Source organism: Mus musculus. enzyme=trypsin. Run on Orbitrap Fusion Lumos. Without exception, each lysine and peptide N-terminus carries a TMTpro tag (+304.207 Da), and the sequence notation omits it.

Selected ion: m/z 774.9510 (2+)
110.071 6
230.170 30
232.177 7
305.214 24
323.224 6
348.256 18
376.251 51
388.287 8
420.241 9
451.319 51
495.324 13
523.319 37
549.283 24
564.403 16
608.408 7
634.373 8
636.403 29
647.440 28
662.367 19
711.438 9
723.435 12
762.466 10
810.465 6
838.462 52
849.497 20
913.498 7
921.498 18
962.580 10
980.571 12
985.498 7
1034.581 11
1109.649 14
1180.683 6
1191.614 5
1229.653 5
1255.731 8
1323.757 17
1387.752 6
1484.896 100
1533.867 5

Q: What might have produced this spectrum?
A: AFLSDM[Oxidation]IK
Confidence: very high, 99%

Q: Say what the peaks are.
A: 305.214 -> whole tag, 348.256 -> a1, 376.251 -> b1, 451.319 -> y1, 495.324 -> a2, 523.319 -> b2, 564.403 -> y2, 608.408 -> a3, 636.403 -> b3, 647.440 -> y3-CH4SO, 711.438 -> y3, 723.435 -> b4, 762.466 -> y4-CH4SO, 810.465 -> a5, 838.462 -> b5, 849.497 -> y5-CH4SO, 913.498 -> y5, 921.498 -> b6-CH4SO, 962.580 -> y6-CH4SO, 985.498 -> b6, 1034.581 -> b7-CH4SO, 1109.649 -> y7-CH4SO

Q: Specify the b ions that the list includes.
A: b1, b2, b3, b4, b5 and b6.